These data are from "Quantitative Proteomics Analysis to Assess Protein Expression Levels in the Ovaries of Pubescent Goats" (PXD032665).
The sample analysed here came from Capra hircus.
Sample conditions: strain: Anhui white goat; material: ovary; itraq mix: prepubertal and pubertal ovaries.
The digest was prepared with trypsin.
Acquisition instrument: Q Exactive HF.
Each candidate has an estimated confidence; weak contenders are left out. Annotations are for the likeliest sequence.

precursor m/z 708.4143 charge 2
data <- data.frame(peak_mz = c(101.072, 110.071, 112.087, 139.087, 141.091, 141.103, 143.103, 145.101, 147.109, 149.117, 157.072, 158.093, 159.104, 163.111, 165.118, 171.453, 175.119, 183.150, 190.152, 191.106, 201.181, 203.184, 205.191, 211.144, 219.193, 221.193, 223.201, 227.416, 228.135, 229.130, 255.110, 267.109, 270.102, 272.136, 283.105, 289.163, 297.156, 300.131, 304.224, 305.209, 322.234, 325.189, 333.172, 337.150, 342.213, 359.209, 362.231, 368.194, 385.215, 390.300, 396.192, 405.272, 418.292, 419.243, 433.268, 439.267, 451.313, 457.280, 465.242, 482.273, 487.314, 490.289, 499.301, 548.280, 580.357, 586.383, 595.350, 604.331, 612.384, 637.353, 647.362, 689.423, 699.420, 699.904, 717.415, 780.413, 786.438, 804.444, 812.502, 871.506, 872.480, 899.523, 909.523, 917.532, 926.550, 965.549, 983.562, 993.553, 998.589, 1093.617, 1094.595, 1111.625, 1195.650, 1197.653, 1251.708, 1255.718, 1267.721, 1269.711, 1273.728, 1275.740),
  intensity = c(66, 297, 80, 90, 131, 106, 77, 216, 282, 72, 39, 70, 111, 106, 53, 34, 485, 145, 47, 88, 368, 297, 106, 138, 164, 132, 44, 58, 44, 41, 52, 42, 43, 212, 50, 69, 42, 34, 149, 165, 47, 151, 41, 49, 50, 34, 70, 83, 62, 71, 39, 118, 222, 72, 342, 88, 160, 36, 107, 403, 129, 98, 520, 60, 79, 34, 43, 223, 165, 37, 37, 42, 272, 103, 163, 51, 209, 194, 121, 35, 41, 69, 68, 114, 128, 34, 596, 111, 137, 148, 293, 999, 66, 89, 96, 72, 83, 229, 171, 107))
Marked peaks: {"175.119": "y1", "289.163": "y2", "499.301": "y4", "612.384": "y5", "699.420": "y6", "812.502": "y7", "926.550": "y8", "983.562": "y9", "433.268": "b1", "490.289": "b2", "604.331": "b3", "717.415": "b4", "804.444": "b5", "917.532": "b6", "158.093": "y1-NH3", "272.136": "y2-NH3", "385.215": "y3-NH3", "482.273": "y4-NH3", "595.350": "y5-NH3", "909.523": "y8-NH3", "965.549": "y9-H2O", "786.438": "b5-H2O", "899.523": "b6-H2O", "405.272": "a1", "689.423": "a4", "699.904": "precursor-NH3++", "325.189": "internal-PLN", "101.072": "Q immonium", "112.087": "R-NH3 immonium"}
Proposed peptide: [iTRAQ8plex]-QGNLSLPLNR [99%]
Chemical formula: C54[13C]7H106N19[15N]O18
Calculated monoisotopic mass: 1414.8199 Da
Error: -4.1 ppm
Matched intensity: 39%
Bonds covered: 8 of 9
Measured neutral mass: 1414.814 Da